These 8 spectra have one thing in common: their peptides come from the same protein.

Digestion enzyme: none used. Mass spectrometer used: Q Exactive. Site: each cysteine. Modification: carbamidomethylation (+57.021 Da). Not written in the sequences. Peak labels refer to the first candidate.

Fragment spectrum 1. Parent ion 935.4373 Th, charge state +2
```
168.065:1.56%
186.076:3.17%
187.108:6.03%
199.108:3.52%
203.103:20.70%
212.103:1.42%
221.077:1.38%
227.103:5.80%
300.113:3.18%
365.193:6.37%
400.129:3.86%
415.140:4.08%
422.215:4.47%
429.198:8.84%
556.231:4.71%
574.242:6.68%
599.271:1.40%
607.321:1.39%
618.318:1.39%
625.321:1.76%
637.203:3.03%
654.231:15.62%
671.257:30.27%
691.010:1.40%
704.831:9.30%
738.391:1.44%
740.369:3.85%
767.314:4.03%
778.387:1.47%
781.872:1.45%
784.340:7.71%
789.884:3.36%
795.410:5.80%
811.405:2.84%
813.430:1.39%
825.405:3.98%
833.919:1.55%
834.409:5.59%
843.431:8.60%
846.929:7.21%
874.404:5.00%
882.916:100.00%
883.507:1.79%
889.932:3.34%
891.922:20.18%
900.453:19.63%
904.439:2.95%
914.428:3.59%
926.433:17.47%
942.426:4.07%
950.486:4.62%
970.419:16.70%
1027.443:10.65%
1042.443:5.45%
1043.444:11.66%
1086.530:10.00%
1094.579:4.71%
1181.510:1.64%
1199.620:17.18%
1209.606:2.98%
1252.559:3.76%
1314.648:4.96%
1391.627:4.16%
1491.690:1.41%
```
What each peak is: 221.08: y2+ | 618.32: y6+ | 843.43: y9+ | 422.22: y9++ | 900.45: y10+ | 1086.53: y11+ | 1199.62: y12+ | 1314.65: y13+ | 400.13: b3+ | 556.23: b4+ | 671.26: b5+ | 784.34: b6+ | 970.42: b7+ | 1027.44: b8+ | 1181.51: b10+ | 1252.56: b11+ | 704.83: b12++ | 789.88: b14++ | 825.41: b15++ | 882.92: b16++ | 654.23: b5-NH3+ | 767.31: b6-NH3+ | 1391.63: b12-NH3+ | 874.40: b16-NH3++ | 212.10: a2+ | 942.43: a7+ | 926.43: p-H2O++
Best hit: (-17.03)-QQCRDLWGPGARVAADS
Confidence: very strong, 99%
Next best: -

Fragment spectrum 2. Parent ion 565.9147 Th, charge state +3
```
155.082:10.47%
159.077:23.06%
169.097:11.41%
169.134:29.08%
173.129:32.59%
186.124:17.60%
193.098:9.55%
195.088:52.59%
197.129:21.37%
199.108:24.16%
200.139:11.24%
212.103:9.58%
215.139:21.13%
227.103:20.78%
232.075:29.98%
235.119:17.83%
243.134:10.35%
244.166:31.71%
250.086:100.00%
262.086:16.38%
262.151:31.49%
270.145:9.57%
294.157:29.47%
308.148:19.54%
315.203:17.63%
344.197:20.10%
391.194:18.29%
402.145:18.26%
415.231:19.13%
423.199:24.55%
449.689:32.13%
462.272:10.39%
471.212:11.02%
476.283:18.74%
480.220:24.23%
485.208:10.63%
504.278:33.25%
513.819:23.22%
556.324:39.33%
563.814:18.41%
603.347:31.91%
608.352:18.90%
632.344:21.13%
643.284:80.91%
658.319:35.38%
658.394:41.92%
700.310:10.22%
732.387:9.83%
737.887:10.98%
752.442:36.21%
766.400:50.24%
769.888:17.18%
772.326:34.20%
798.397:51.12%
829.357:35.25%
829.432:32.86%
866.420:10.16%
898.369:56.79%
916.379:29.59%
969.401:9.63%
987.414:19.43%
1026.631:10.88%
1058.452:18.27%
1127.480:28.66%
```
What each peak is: 250.09: y2+ | 195.09: b2+ | 294.16: b3+ | 423.20: b4+ | 212.10: b4++ | 480.22: b5+ | 643.28: b6+ | 772.33: b7+ | 916.38: b9+ | 987.41: b10+ | 1058.45: b11+ | 232.08: y2-H2O+ | 898.37: b9-H2O+ | 449.69: b9-H2O++ | 969.40: b10-H2O+ | 485.21: b10-H2O++ | 1127.48: b12-H2O+
Best hit: GHVEGYEGSAASISTCA
Confidence: very strong, 99%
Next best: -

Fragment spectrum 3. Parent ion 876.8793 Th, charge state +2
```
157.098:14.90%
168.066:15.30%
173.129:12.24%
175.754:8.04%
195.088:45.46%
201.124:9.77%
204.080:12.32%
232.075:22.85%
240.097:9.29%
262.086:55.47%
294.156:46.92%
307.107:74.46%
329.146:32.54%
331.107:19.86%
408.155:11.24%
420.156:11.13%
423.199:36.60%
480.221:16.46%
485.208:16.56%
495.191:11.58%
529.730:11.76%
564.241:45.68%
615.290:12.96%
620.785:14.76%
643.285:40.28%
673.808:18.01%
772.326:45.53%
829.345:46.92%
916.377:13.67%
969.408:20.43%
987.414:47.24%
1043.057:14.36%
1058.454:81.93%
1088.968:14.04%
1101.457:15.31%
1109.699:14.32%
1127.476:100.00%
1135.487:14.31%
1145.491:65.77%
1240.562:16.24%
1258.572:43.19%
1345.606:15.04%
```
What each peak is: 307.11: y3+ | 408.16: y4+ | 495.19: y5+ | 195.09: b2+ | 294.16: b3+ | 423.20: b4+ | 480.22: b5+ | 643.29: b6+ | 772.33: b7+ | 829.35: b8+ | 916.38: b9+ | 987.41: b10+ | 1058.45: b11+ | 529.73: b11++ | 1145.49: b12+ | 1258.57: b13+ | 1345.61: b14+ | 969.41: b10-H2O+ | 485.21: b10-H2O++ | 1127.48: b12-H2O+ | 564.24: b12-H2O++ | 1240.56: b13-H2O+ | 620.79: b13-H2O++ | 615.29: a6+ | 173.13: int(SI-CO) | 201.12: int(SI) | 204.08: int(CA-CO) | 232.08: int(CA) | 262.09: int(TC) | 420.16: int(STCA)
Best hit: GHVEGYEGSAASISTCAG
Confidence: very strong, 99%
Next best: -

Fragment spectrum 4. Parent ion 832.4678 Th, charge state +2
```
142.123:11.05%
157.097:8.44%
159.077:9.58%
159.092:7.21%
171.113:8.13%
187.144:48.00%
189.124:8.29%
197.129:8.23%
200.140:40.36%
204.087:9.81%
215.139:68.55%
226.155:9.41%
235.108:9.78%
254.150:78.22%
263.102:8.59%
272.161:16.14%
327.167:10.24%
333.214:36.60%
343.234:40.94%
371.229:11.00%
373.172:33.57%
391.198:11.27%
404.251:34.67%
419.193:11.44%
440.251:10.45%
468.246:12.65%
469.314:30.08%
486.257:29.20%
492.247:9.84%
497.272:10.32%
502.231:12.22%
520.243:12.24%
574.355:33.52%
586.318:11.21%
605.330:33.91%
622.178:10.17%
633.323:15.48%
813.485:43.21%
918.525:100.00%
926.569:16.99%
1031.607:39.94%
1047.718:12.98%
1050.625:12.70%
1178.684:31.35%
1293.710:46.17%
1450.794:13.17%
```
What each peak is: 333.21: y3+ | 404.25: y4+ | 574.36: y6+ | 918.53: y10+ | 1031.61: y11+ | 1178.68: y12+ | 1293.71: y13+ | 215.14: b2+ | 272.16: b3+ | 371.23: b4+ | 486.26: b5+ | 633.32: b6+ | 197.13: b2-H2O+ | 254.15: b3-H2O+ | 468.25: b5-H2O+ | 187.14: a2+ | 343.23: a4+ | 605.33: a6+ | 157.10: int(GV) | 159.08: int(TG) | 171.11: int(IG) | 200.14: int(AK) | 235.11: int(DF-CO) | 263.10: int(DF) | 373.17: int(TGVD) | 419.19: int(GVDF)
Best hit: ITGVDFIGSTVGLAKVS
Confidence: very strong, 99%
Next best: -

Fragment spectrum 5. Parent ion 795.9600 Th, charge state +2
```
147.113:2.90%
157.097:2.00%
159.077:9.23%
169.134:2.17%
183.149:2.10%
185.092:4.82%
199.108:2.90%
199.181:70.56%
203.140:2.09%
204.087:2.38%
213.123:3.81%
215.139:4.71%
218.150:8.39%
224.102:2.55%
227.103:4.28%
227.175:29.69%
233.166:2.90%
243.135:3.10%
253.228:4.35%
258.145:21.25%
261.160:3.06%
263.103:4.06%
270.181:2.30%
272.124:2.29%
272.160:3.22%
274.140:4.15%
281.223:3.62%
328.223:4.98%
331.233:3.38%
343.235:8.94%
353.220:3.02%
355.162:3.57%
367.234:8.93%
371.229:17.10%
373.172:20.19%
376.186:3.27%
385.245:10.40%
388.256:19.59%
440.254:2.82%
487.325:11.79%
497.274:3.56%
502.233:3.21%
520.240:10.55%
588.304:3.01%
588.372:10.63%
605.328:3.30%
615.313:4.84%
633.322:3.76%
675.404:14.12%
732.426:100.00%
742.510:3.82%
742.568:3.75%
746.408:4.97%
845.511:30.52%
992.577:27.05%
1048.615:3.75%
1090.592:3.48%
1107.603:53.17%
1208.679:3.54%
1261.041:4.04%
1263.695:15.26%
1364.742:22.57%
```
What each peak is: 147.11: y1+ | 218.15: y2+ | 331.23: y3+ | 388.26: y4+ | 487.33: y5+ | 588.37: y6+ | 675.40: y7+ | 732.43: y8+ | 845.51: y9+ | 992.58: y10+ | 1107.60: y11+ | 1263.70: y13+ | 1364.74: y14+ | 227.18: b2+ | 328.22: b3+ | 385.25: b4+ | 746.41: b7+ | 371.23: y4-NH3+ | 367.23: b4-H2O+ | 199.18: a2+ | 157.10: int(GV) | 159.08: int(TG) | 215.14: int(IT) | 233.17: int(FI-CO) | 258.15: int(TGV) | 261.16: int(FI) | 263.10: int(DF) | 270.18: int(VGL) | 272.12: int(GVD) | 272.16: int(ITG) | 373.17: int(TGVD) | 376.19: int(DFI)
Best hit: LITGVDFIGSTVGLAK
Confidence: very strong, 99%
Next best: -

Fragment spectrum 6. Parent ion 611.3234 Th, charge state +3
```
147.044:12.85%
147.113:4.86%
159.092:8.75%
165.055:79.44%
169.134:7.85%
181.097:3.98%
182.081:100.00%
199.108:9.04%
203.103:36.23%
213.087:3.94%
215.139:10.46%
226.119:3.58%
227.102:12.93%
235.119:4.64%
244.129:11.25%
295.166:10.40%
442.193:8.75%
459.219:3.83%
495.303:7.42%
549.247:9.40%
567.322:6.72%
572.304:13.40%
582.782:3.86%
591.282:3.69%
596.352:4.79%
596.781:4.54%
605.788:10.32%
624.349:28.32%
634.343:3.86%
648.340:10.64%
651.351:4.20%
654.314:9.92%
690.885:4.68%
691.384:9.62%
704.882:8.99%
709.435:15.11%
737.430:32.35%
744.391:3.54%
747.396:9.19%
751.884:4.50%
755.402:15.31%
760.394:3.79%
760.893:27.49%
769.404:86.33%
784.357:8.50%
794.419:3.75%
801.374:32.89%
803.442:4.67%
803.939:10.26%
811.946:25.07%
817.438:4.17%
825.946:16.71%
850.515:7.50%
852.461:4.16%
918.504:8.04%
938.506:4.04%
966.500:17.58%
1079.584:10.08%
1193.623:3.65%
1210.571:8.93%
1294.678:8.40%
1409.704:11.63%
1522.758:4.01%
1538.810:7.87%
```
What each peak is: 182.08: y1+ | 295.17: y2+ | 918.50: y8+ | 744.39: y13++ | 244.13: b2+ | 459.22: b4+ | 572.30: b5+ | 801.37: b7+ | 648.34: b12++ | 704.88: b13++ | 769.40: b14++ | 825.95: b15++ | 226.12: b2-H2O+ | 227.10: b2-NH3+ | 442.19: b4-NH3+ | 760.39: b14-H2O++ | 760.89: b14-NH3++ | 817.44: b15-NH3++ | 567.32: int(PRALE)
Best hit: KDTNLNDLGPRALEIY
Confidence: very strong, 99%
Next best: -

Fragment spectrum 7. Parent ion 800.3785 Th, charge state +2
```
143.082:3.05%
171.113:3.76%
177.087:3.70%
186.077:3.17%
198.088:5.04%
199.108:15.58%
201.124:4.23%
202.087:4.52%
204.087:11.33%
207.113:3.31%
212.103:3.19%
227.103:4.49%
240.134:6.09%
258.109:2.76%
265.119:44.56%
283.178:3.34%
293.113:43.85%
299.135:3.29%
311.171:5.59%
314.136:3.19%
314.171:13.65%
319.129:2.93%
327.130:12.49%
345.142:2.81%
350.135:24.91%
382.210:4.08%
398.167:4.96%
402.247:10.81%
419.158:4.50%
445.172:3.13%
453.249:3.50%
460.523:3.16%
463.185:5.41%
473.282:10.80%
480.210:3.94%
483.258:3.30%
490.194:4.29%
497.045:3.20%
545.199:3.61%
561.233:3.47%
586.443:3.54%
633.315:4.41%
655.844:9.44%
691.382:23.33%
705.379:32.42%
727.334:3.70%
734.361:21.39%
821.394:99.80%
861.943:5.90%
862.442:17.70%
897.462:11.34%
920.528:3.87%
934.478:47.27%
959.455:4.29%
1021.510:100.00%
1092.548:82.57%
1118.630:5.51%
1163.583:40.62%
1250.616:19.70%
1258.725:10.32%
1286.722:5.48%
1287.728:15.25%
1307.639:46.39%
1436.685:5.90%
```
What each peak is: 402.25: y4+ | 473.28: y5+ | 633.32: y6+ | 734.36: y7+ | 821.39: y8+ | 934.48: y9+ | 1021.51: y10+ | 1092.55: y11+ | 1163.58: y12+ | 1250.62: y13+ | 1307.64: y14+ | 1436.69: y15+ | 293.11: b2+ | 350.14: b3+ | 419.16: b4-H2O+ | 490.19: b5-H2O+ | 561.23: b6-H2O+ | 265.12: a2+ | 143.08: int(AA) | 171.11: int(GL) | 201.12: int(SI) | 345.14: int(EGSA)
Best hit: YEGSAASISTCAGLRG
Confidence: very strong, 99%
Next best: -

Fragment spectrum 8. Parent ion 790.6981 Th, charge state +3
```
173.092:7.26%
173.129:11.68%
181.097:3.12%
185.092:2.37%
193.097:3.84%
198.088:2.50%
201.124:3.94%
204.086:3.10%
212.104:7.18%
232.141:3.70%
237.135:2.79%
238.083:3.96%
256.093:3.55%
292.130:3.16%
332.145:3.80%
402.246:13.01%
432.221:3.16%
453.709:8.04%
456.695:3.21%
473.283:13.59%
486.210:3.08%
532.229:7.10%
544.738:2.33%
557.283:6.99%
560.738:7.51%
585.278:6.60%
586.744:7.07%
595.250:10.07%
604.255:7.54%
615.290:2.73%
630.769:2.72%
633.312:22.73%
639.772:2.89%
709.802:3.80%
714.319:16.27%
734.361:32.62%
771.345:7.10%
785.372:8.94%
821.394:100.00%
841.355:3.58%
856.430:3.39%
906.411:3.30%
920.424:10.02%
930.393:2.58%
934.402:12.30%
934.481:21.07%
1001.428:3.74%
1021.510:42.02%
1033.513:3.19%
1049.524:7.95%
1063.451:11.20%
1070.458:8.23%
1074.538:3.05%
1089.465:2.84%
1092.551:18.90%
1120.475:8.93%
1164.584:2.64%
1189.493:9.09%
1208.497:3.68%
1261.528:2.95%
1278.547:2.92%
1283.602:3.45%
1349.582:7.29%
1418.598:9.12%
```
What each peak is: 232.14: y2+ | 402.25: y4+ | 473.28: y5+ | 633.31: y6+ | 734.36: y7+ | 821.39: y8+ | 934.48: y9+ | 1021.51: y10+ | 1092.55: y11+ | 292.13: b2+ | 486.21: b4+ | 585.28: b5+ | 714.32: b6+ | 771.35: b7+ | 934.40: b8+ | 1063.45: b9+ | 532.23: b9++ | 1120.48: b10+ | 560.74: b10++ | 604.26: b11++ | 1278.55: b12+ | 639.77: b12++ | 1349.58: b13+ | 1074.54: y11-H2O+ | 1189.49: b11-H2O+ | 595.25: b11-H2O++ | 630.77: b12-H2O++ | 1418.60: b14-H2O+ | 709.80: b14-H2O++ | 557.28: a5+ | 906.41: a8+ | 173.13: int(SI-CO) | 201.12: int(SI) | 237.14: int(HV)
Best hit: YQGHVEGYEGSAASISTCAGLRG
Confidence: very strong, 99%
Next best: -

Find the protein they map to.
Disintegrin and metalloproteinase domain-containing protein 8 (Adam8, Q05910, Mus musculus).

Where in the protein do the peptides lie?
YQGHVEGYEGSAASISTCAGLRG (105-127), GHVEGYEGSAASISTCA (107-123), GHVEGYEGSAASISTCAG (107-124), YEGSAASISTCAGLRG (112-127), KDTNLNDLGPRALEIY (167-182), LITGVDFIGSTVGLAK (285-300), ITGVDFIGSTVGLAKVS (286-302), QQCRDLWGPGARVAADS (508-524).

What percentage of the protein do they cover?
The coverage comes to 74 of 826 residues, or 9%.